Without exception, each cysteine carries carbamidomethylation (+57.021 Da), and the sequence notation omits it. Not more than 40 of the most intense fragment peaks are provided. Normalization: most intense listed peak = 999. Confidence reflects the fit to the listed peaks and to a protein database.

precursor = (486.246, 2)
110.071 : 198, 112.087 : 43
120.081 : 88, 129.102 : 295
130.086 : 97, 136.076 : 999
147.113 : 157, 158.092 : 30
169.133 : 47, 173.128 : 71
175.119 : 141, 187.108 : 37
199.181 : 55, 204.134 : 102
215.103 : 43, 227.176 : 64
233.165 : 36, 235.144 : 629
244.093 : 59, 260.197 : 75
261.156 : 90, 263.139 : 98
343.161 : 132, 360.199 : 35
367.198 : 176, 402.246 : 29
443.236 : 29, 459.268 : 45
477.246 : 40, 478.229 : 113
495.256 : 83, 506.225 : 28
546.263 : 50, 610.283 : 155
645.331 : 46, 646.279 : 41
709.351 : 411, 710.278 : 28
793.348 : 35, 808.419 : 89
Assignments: 147.11: y1 +K, 204.13: y2 +G, 367.20: y3 +Y, 495.26: y4 +Q, 610.28: y5 +D, 709.35: y6 +V, 808.42: y7 +V, 263.14: b2 +YV, 129.10: y1-H2O, 130.09: y1-NH3, 187.11: y2-NH3, 477.25: y4-H2O, 478.23: y4-NH3, 235.14: a2, 215.10: internal-VD, 244.09: internal-DQ, 343.16: internal-VDQ, 506.23: internal-VDQY, 136.08: immonium Y
Ranked matches:
- YVVDQYGK (99%)
Modifications: none | Theoretical neutral mass: 970.4760 Da | Explained intensity: 75% | Backbone bonds with an ion: 7 of 7 | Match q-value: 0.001 | Peptide ends: one end was not made by the enzyme

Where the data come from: Cleaved with trypsin. Run on Orbitrap Exploris 480, fragmented with HCD.